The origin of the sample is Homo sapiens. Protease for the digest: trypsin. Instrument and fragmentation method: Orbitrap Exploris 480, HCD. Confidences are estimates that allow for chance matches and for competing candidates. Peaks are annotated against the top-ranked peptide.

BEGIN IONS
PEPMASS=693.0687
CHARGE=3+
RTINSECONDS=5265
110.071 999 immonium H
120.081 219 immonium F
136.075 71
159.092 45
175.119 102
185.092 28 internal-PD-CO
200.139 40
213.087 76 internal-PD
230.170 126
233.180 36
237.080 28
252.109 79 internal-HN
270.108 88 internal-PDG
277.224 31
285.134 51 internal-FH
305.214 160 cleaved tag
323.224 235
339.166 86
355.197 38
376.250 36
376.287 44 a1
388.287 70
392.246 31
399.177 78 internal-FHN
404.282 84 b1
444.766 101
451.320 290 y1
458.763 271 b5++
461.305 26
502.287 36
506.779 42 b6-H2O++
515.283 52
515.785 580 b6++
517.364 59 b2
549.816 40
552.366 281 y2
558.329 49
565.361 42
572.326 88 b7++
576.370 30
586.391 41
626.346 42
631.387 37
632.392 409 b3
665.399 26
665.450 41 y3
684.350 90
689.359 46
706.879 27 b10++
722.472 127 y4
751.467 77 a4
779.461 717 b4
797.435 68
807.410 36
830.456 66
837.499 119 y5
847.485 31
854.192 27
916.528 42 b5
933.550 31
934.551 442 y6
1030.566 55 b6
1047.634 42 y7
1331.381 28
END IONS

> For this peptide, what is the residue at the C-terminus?
Lysine, symbol K.

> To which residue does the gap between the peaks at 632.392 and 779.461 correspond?
Gap of 147.069 observed, consistent with residue mass 147.068 for phenylalanine (F).

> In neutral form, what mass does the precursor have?
(m/z − 1.00728) × 3 = 2076.184 Da.

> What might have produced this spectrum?
1. (tmtpro)-VLDFHNLPDGITK(tmtpro): confident, 99%

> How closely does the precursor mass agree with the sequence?
A theoretical m/z of 693.0694 puts the error at -1.1 ppm.

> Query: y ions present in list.
y1, y2, y3, y4, y5, y6 and y7.

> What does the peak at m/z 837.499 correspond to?
m/z 837.499 is identified as y5, representing the last 5 residues (DGITK), charge 1+.

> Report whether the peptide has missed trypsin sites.
No site was missed.